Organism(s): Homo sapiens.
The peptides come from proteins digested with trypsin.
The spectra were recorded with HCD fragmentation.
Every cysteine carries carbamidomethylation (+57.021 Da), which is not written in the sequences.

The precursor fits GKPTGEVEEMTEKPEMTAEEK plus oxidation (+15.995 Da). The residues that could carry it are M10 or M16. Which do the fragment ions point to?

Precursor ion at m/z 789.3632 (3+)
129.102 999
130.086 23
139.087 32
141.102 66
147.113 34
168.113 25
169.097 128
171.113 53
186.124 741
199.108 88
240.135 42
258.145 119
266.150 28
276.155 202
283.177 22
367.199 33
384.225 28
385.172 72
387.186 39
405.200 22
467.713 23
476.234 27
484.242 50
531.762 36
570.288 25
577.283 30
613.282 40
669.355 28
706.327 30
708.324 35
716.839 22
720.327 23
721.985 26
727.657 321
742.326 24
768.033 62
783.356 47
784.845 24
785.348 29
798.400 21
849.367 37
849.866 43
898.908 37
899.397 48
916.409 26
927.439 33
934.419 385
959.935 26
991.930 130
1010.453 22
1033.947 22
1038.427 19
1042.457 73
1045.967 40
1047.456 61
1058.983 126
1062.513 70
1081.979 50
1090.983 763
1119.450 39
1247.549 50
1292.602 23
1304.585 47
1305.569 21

The modification lies on M10, hence GKPTGEVEEM[+15.9949]TEKPEMTAEEK. On the basis of y9 2+ at 531.762, y8 at 934.419 and y9 at 1062.513, the site that fits is M10, not M16.

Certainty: very strong, 99%
Fragment ions:
| m/z | ion |
|---|---|
| 129.102 | y1-H2O |
| 130.086 | y1-NH3 |
| 147.113 | y1 |
| 168.113 | b2-H2O |
| 169.097 | b2-NH3 |
| 171.113 | int PT-CO |
| 186.124 | b2 |
| 199.108 | int PT |
| 258.145 | y2-H2O |
| 266.150 | b3-NH3 |
| 276.155 | y2 |
| 283.177 | b3 |
| 367.199 | b4-NH3 |
| 384.225 | b4 |
| 385.172 | int PTGE |
| 387.186 | y3-H2O |
| 405.200 | y3 |
| 467.713 | y8 2+ |
| 476.234 | y4 |
| 484.242 | int EKPE |
| 531.762 | y9 2+ |
| 570.288 | b6 |
| 577.283 | y5 |
| 613.282 | int PTGEVE |
| 669.355 | b7 |
| 708.324 | y6 |
| 716.839 | b13 2+ |
| 720.327 | y12 2+ |
| 727.657 | y19 3+ |
| 768.033 | precursor-CH4SO 3+ |
| 783.356 | precursor-H2O 3+ |
| 784.845 | y13 2+ |
| 785.348 | y13 2+ isotope |
| 798.400 | b8 |
| 849.367 | y14 2+ |
| 849.866 | y14 2+ isotope |
| 898.908 | y15 2+ |
| 916.409 | y8-H2O |
| 927.439 | b9 |
| 934.419 | y8 |
| 959.935 | y17-CH4SO 2+ |
| 991.930 | y17 2+ |
| 1010.453 | y18-CH4SO 2+ |
| 1033.947 | y18-NH3 2+ |
| 1042.457 | y18 2+ |
| 1045.967 | b19 2+ |
| 1058.983 | y19-CH4SO 2+ |
| 1062.513 | y9 |
| 1081.979 | y19-H2O 2+ |
| 1090.983 | y19 2+ |
| 1292.602 | y11 |